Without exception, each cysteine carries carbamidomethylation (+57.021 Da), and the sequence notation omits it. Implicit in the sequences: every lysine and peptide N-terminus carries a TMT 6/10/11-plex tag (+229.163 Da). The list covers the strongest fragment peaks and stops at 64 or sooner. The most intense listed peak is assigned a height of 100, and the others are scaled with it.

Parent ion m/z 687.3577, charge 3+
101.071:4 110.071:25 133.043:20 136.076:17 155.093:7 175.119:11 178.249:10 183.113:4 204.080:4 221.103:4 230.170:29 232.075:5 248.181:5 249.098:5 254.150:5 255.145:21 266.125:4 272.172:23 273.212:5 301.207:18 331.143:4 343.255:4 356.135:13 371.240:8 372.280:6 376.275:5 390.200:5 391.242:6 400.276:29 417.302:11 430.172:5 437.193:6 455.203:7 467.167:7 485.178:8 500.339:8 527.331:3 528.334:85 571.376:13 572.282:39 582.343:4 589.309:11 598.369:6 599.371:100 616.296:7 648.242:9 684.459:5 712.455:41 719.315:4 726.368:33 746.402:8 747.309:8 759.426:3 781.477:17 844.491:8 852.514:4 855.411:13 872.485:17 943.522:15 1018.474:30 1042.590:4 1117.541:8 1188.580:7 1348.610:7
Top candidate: AVQALCAVYEHW(diox)VPR
Estimated probability: 90%
Theoretical neutral mass: 2059.0512 Da
Bonds covered: 14 of 14
Protein match: UDP-glucose 6-dehydrogenase (UGDH, O60701)
Location: 191-205
Taxon: Homo sapiens
Neutral mass: 2059.051 Da
Residues the ladder does not order: none
What each peak is:
imm(Q) 101.071
imm(H) 110.071
imm(C(cam)) 133.043
imm(Y) 136.076
y1 175.119
CA-CO internal 204.080
intact tag 230.170
CA internal 232.075
y2-NH3 255.145
y2 272.172
a1 273.212
b1 301.207
CAV internal 331.143
HW(diox) internal 356.135
y3 371.240
a2 372.280
b2 400.276
YEH internal 430.172
HW(diox)V internal 455.203
EHW(diox)-H2O internal 467.167
EHW(diox) internal 485.178
a3 500.339
b3 528.334
a4 571.376
y4-NH3 572.282
b4-NH3 582.343
y4 589.309
b4 599.371
YEHW(diox) internal 648.242
a5 684.459
b5 712.455
y5 726.368
a6 844.491
y6 855.411
b6 872.485
b7 943.522
y7 1018.474
b8 1042.590
y8 1117.541
y9 1188.580
y10 1348.610

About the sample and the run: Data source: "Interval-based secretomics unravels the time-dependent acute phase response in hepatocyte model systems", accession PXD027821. The sample comes from Homo sapiens. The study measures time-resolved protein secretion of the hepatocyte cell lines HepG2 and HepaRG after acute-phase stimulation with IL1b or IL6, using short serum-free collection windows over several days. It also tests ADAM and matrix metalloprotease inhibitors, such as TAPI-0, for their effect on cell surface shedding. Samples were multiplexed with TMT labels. Sample details: material: secretome (cell culture supernatant). The proteins were cleaved with trypsin. Measurements were performed with Q Exactive as the instrument.